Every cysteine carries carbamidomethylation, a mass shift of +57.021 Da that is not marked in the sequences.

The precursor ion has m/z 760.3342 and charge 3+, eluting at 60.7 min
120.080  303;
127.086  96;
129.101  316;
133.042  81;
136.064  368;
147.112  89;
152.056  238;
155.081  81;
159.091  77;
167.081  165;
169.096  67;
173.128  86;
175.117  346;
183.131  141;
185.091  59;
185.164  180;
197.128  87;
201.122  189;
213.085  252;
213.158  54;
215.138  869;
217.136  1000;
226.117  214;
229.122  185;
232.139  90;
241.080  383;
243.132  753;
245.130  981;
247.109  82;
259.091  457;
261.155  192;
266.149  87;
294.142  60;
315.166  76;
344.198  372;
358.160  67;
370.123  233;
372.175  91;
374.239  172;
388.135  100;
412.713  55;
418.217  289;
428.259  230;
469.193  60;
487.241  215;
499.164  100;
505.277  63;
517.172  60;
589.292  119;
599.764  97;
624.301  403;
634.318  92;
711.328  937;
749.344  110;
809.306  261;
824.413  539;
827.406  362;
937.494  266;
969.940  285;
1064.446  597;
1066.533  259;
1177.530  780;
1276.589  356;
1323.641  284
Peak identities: 175.117 (y1 +R) | 232.139 (y2 +G) | 266.149 (y5++ +LEG) | 344.198 (y6++ +R) | 259.091 (b2 +EE) | 388.135 (b3 +E) | 517.172 (b4 +E) | 241.080 (b2-H2O) | 370.123 (b3-H2O) | 499.164 (b4-H2O) | 120.080 (immonium F)
Candidate: EEEEEEDMSHFSLRLEGGR
Confidence: favoured, 70%
Alternative assignments: none of these (outside chance, 30%)
Measured neutral mass: 2277.981 Da

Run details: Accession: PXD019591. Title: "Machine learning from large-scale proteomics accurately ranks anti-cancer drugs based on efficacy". Sample organism: Homo sapiens. Recorded for this sample: material: cancer cell line. Protease: trypsin. Data acquired on Q Exactive Plus.